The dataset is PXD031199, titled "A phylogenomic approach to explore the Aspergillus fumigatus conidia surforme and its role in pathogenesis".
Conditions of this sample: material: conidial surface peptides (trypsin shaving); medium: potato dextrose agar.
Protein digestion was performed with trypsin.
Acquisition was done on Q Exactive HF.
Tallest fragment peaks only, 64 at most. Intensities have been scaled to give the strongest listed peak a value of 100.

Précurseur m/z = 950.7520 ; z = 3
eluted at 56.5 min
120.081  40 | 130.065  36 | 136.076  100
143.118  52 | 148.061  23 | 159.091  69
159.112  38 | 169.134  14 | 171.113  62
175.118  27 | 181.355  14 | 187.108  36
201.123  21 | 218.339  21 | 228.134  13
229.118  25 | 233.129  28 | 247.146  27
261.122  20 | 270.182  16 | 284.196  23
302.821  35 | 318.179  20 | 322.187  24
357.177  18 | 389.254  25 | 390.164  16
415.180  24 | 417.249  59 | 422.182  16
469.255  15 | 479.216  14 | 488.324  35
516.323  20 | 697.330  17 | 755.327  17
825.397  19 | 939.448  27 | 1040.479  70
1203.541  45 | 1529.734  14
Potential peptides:
  AVIDADPYENDGSNWYTNQNNFFR: fairly high, 90%
Modifications: none; Formula: C126H172N34O43; Monoisotopic mass: 2849.2318 Da; Mass error: +0.8 ppm; Share of listed intensity explained: 59%; Bonds covered: 10 of 23; Order not shown by the fragments: A1-V2, D4-W15
Identified fragments:
  120.081 immonium F
  136.076 immonium Y
  143.118 a2
  159.091 immonium W
  171.113 b2
  175.118 y1
  201.123 internal-ID-CO
  229.118 internal-ID
  233.129 internal-PY-CO
  261.122 internal-PY
  284.196 b3
  322.187 y2
  390.164 internal-PYE
  415.180 internal-IDAD
  469.255 y3
  697.330 y5
  825.397 y6
  939.448 y7
  1040.479 y8
  1203.541 y9